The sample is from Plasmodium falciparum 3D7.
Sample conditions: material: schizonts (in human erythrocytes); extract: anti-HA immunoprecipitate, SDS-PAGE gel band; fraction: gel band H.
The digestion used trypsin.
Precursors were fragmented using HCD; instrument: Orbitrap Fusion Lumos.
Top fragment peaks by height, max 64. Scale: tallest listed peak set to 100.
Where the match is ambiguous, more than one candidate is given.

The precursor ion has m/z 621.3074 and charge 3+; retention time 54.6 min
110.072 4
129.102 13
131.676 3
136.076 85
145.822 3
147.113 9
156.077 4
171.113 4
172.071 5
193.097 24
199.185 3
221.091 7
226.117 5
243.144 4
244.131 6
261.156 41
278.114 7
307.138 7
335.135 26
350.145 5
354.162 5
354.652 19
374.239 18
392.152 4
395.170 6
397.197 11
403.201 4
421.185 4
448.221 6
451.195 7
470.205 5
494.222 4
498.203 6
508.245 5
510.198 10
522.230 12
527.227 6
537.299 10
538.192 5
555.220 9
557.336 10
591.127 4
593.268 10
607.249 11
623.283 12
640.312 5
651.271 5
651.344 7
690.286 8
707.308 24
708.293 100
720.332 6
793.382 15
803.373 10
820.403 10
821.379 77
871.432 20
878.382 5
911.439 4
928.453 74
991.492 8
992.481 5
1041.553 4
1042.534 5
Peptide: TPDHAAN(deam)IIGYGNYINK - 0.99
Modified residues: deamidation on N7; Molecular formula: C83H124N22O27; Monoisotopic mass: 1860.9006 Da; Error: -0.1 ppm; Matched intensity: 77%; Bonds covered: 12 of 16; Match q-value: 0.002; Protein's organism: Plasmodium falciparum
What each peak is: 147.113 is y1, 261.156 is y2, 374.239 is y3, 537.299 is y4, 651.344 is y5, 871.432 is y7, 928.453 is y8, 451.195 is b4, 522.230 is b5, 593.268 is b6, 708.293 is b7, 354.652 is b7²⁺, 821.379 is b8, 991.492 is b10, 129.102 is y1-H2O, 243.144 is y2-H2O, 244.131 is y2-NH3, 690.286 is b7-H2O, 803.373 is b8-H2O, 171.113 is a2, 793.382 is a8, 172.071 is int(GN), 193.097 is int(GY-CO), 221.091 is int(GY), 278.114 is int(NY), 335.135 is int(YGN), 350.145 is int(PDH), 395.170 is int(DHAA), 421.185 is int(PDHA), 448.221 is int(GNYI), 607.249 is int(PDHAAN(deam)), 110.072 is H immonium, 136.076 is Y immonium